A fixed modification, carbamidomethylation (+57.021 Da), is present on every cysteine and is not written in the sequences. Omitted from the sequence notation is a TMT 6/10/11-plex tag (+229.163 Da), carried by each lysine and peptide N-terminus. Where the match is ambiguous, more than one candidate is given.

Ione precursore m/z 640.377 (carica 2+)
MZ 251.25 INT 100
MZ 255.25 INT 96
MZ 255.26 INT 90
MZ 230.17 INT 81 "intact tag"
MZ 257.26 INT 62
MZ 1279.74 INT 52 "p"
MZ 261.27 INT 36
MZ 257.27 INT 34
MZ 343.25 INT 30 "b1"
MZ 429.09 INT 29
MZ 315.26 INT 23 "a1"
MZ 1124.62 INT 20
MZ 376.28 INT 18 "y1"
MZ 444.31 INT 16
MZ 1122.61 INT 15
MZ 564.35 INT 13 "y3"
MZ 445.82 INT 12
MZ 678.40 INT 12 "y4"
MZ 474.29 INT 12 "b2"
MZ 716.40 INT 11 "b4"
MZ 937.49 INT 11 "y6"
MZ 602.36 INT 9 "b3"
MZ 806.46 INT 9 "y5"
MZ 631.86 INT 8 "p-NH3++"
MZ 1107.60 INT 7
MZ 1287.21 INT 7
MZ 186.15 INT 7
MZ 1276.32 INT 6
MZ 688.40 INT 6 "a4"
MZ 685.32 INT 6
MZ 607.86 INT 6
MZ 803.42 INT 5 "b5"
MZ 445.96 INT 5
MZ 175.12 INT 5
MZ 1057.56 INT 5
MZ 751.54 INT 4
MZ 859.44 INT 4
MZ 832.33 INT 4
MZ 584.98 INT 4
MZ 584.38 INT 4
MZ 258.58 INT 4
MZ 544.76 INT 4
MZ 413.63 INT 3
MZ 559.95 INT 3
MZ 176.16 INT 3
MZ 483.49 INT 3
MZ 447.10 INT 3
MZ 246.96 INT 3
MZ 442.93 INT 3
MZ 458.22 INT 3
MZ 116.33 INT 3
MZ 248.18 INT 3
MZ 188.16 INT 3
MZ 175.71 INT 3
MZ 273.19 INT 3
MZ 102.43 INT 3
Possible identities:
  LMQNSTK, probability 99%
PTMs: only the fixed ones
Explained intensity: 32%
Cleavages seen: 6 of 6
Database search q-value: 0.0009
Source protein: Phospholipid-transporting ATPase (A0A3Q2GEP9)
Position in protein: 135-141
Protein's organism: Cyprinodon variegatus
Measured neutral mass: 1278.739 Da

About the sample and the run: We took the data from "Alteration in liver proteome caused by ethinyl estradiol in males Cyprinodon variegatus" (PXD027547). Sampled organism(s): Cyprinodon variegatus. The sample: run type: fraction series; material: liver; sex: male; TMT mix: 5 ethinyl estradiol 100 ng/L pools and 5 solvent control (DMSO) pools; time: 7 days exposure. Proteolysis was carried out with trypsin. What were the spectra measured on? LTQ Orbitrap Elite.